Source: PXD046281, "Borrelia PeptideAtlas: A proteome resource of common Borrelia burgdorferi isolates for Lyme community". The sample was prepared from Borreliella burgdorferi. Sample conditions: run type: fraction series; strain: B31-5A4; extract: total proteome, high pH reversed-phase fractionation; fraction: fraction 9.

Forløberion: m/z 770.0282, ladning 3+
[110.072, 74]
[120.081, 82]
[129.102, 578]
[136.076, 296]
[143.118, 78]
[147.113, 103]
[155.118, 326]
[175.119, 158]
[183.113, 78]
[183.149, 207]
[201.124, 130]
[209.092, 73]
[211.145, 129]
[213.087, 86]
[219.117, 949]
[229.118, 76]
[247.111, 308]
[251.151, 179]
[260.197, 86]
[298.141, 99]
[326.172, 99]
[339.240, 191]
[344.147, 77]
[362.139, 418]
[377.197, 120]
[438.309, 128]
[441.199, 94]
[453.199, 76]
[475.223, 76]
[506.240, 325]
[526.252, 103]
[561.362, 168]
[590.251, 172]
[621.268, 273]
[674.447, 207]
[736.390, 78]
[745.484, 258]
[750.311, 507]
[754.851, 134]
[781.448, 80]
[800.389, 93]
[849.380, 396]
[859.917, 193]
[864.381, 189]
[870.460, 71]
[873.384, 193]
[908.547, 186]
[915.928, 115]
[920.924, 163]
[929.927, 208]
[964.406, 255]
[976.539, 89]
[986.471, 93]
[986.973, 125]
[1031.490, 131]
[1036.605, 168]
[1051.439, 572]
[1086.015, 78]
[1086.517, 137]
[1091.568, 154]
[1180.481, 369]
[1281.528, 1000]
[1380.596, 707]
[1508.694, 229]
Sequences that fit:
* M[Oxidation]VDLDPIKVTESDVEDEMAR (high, 99%)
Mods: oxidation on M1
Molecular formula: C95H158N24O38S2
Calculated mass: 2307.0610 Da
Intensity explained: 66%
Neutral mass: 2307.063 Da
Ion assignments: 1281.528 = y(11) | 219.117 = a(2) | 1380.596 = y(12) | 1051.439 = y(9) | 750.311 = y(6) | 362.139 = b(3) | 849.380 = y(7) | 1180.481 = y(10) | 506.240 = y(4) | 247.111 = b(2) | 621.268 = y(5) | 964.406 = y(8) | 1508.694 = y(13) | 183.149 = internal PI-CO | 859.917 = y(15)²⁺ | 339.240 = internal PIK | 590.251 = b(5) | 175.119 = y(1) | 754.851 = y(13)²⁺ | 1031.490 = y(18)²⁺ | 201.124 = internal VT | 211.145 = internal PI | 438.309 = internal PIKV | 377.197 = y(3) | 526.252 = b(5)-CH4SO | 326.172 = internal LDP | 298.141 = b(3)-CH4SO | 441.199 = internal DLDP | 800.389 = b(7) | 213.087 = internal DP | 183.113 = b(2)-CH4SO | 736.390 = b(7)-CH4SO | 344.147 = internal DLD | 229.118 = internal DL | 475.223 = b(4)